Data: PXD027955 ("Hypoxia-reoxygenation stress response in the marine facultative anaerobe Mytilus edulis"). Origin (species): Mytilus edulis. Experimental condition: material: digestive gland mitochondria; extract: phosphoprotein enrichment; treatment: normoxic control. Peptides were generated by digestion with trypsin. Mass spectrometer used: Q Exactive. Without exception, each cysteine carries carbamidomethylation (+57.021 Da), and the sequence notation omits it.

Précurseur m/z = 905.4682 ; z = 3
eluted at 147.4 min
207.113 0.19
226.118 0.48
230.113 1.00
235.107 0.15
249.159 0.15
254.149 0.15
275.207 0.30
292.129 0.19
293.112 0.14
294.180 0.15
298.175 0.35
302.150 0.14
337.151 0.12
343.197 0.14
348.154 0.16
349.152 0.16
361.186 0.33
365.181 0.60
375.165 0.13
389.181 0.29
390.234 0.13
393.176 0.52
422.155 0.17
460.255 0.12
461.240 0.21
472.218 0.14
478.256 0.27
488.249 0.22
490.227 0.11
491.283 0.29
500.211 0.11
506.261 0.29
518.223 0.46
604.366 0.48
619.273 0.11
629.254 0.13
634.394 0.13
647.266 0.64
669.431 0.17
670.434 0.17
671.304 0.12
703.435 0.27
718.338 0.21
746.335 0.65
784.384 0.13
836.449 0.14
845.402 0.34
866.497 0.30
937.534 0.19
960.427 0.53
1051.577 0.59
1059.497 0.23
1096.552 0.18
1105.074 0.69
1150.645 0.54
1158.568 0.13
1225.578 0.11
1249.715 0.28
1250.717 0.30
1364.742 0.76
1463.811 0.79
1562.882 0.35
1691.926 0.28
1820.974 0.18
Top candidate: TGAYLPGAYEEVVDVVNAYVLTDKK
Probability correct: 0.99
Calculated mass: 2713.3851 Da
Mass error: -0.8 ppm
Intensity explained: 68%
Observed mass: 2713.383 Da
Order taken from the database: T1-A3, P6-Y9
Peak labels: y2 275.207, y3 390.234, y4 491.283, y5 604.366, y6 703.435, y7 866.497, y8 937.534, y9 1051.577, y10 1150.645, y11 1249.715, y12 1364.742, y13 1463.811, y14 1562.882, y15 1691.926, y16 1820.974, y20++ 1105.074, b3 230.113, b4 393.176, b5 506.261, y20-NH3++ 1096.552, b4-H2O 375.165, b5-H2O 488.249, a4 365.181, internal AY-CO 207.113, internal PGA 226.118, internal AY 235.107, internal GAY 292.129, internal YE 293.112, internal NAY 349.152, internal PGAY 389.181, internal YEE 422.155, internal PGAYE 518.223, internal PGAYEE 647.266, y11 isotope 1250.717